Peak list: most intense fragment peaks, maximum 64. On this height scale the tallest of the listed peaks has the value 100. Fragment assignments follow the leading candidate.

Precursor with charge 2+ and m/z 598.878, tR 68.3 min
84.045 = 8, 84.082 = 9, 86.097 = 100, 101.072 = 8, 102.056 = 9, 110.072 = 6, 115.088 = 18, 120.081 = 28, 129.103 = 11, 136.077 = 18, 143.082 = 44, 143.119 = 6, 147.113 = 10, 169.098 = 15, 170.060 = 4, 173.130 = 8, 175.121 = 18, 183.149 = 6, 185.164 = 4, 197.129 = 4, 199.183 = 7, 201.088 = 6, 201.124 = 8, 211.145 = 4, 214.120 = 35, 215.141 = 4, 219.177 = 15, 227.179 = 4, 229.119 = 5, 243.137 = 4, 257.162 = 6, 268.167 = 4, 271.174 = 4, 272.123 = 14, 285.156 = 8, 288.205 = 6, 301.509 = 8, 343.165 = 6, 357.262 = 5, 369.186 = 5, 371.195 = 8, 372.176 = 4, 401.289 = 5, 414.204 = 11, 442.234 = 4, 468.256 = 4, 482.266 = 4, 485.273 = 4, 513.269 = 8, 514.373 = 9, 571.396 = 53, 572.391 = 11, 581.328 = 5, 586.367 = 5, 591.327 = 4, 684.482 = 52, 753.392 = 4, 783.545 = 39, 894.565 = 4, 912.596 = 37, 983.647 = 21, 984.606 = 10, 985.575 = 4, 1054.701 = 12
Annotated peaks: 84.045 = imm E-H2O, 86.097 = imm L/I, 102.056 = imm E, 115.088 = a2, 143.082 = b2, 175.121 = y1, 199.183 = int. LI-CO, 201.088 = int. AE, 201.124 = int. EV-CO, 214.120 = b3, 227.179 = int. LI, 229.119 = int. EV, 257.162 = a4, 271.174 = y2-NH3, 272.123 = int. AAE, 285.156 = b4, 288.205 = y2, 343.165 = int. AAAE, 371.195 = int. AAEV, 401.289 = y3, 414.204 = b5, 485.273 = a6, 513.269 = b6, 514.373 = y4, 571.396 = y5, 684.482 = y6, 783.545 = y7, 912.596 = y8
What it could be:
#1 AAAAEVLGLILR (0.99)
Modifications: none | Theoretical neutral mass: 1195.7289 Da | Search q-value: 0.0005 | Protein match: DNA-dependent protein kinase catalytic subunit (PRKDC, P78527) | Taxon: Homo sapiens | Cleavage: one end was not made by the enzyme | Stretches of unproven order: none

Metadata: The sample under study is from Homo sapiens. The sample: material: kidney biopsy, formalin-fixed paraffin-embedded; clinical group: focal segmental glomerulosclerosis (children). Enzyme: trypsin. Spectra from Q Exactive HF, fragmentation method HCD.